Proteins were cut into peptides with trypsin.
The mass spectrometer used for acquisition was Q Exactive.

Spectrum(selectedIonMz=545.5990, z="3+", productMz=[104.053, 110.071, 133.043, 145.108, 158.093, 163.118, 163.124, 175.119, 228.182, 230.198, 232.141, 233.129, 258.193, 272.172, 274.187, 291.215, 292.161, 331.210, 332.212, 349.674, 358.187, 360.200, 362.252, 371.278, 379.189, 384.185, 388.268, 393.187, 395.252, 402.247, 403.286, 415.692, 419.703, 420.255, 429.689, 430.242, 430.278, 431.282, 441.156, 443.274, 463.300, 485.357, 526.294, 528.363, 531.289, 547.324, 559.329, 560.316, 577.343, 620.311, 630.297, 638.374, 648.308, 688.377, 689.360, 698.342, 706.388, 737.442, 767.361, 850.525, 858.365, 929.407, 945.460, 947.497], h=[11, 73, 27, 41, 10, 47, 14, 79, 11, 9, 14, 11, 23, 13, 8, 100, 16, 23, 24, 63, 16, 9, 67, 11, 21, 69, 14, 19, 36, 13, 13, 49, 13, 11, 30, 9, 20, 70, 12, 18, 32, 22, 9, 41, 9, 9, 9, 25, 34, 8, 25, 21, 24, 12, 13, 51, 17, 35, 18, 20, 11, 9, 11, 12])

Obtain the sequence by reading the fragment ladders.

Precursor (3+) at m/z 545.5990: neutral mass 1633.775 Da.

In the y series, reading runs from the C-terminus and begins at water plus a proton (19.018):
y1 291.215: +272.197 = K(+144.10)
y2 362.252: +71.037 = A
y3 463.300: +101.048 = T
y4 577.343: +114.043 = N
y5 706.388: +129.045 = E
Delta (MH+ - last y): 928.39 = a gap of unknown composition

b series read N-terminus first; origin at a proton (1.007):
b1 258.193: +257.186 = L/I with the terminal +144.10
b2 395.252: +137.059 = H
b3 526.294: +131.042 = M
b5 698.342: +172.048 = a gap (could be D + G, in either order)
b6 858.365: +160.023 = C(+57.02)
b7 929.407: +71.042 = A

Partial sequence: [iTRAQ4plex]-LHM{172.048}C[Carbamidomethyl]AENTAK[iTRAQ4plex]. Read L as L or I.

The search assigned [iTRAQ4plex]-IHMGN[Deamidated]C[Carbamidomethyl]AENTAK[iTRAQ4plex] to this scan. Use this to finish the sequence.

GN[Deamidated] weighs 172.048, for the gap of 172.048.
The whole peptide comes to 1633.780 Da, against 1633.775 measured.

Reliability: very strong
Fragment annotation: 104.053 -> imm M, 110.071 -> imm H, 133.043 -> imm C(cam), 145.108 -> whole tag, 230.198 -> a1, 258.193 -> b1, 274.187 -> y1-17, 291.215 -> y1, 292.161 -> b4^2+, 349.674 -> b5^2+, 362.252 -> y2, 395.252 -> b2, 429.689 -> b6^2+, 441.156 -> int HMGN[Deamidated], 463.300 -> y3, 526.294 -> b3, 559.329 -> y4-18, 560.316 -> y4-17, 577.343 -> y4, 688.377 -> y5-18, 689.360 -> y5-17, 698.342 -> b5, 706.388 -> y5, 858.365 -> b6, 929.407 -> b7